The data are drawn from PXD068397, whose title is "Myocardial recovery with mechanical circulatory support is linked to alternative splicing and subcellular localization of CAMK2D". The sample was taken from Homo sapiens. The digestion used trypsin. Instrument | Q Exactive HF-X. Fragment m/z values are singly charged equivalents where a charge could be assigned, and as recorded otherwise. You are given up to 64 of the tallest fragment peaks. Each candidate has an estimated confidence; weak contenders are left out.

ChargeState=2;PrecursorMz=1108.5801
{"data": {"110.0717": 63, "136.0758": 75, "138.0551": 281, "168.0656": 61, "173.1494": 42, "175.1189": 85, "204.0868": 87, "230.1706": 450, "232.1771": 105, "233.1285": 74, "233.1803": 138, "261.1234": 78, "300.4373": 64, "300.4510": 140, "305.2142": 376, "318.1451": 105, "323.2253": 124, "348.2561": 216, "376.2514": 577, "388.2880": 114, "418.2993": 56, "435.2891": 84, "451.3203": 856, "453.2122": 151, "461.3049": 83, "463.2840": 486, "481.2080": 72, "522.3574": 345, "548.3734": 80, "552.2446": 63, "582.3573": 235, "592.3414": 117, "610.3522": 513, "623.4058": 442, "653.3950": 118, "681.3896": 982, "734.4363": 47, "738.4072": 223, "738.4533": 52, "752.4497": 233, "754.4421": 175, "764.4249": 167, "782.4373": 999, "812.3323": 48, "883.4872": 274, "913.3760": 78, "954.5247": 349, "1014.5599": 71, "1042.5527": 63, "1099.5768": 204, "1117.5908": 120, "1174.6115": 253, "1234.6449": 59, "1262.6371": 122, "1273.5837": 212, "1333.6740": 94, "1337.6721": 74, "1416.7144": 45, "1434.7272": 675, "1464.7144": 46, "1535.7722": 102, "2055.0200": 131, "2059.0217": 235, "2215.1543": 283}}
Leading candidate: [TMTpro]-ASFATPYGYAMETAK[TMTpro]
Certainty: 99%
Chemical formula: C89[13C]14H156N18[15N]4O29S; Theoretical neutral mass: 2215.1480 Da; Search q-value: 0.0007; Taxon: Homo sapiens; Measured neutral mass: 2215.146 Da; Order not fixed by the main ion series: none
Fragment ions: 782.4373 [b5], 681.3896 [b4], 451.3203 [y1], 1434.7272 [y10], 376.2514 [b1], 610.3522 [b3], 463.2840 [b2], 623.4058 [y3], 305.2142 [tag ion], 954.5247 [y6], 522.3574 [y2], 883.4872 [y5], 1174.6115 [y8], 582.3573 [a3], 752.4497 [y4], 348.2561 [a1], 1099.5768 [b8], 754.4421 [a5], 764.4249 [b5-H2O], 1262.6371 [b9], 1117.5908 [y7], 653.3950 [a4], 592.3414 [b3-H2O], 318.1451 [int PYG], 1535.7722 [y11], 1333.6740 [b10], 435.2891 [a2], 261.1234 [int PY], 136.0758 [imm Y], 1337.6721 [y9], 233.1285 [int PY-CO], 481.2080 [int PYGY], 1014.5599 [a7], 552.2446 [int PYGYA], 1042.5527 [b7], 1234.6449 [a9], 734.4363 [y4-H2O], 1464.7144 [b11], 1416.7144 [y10-H2O]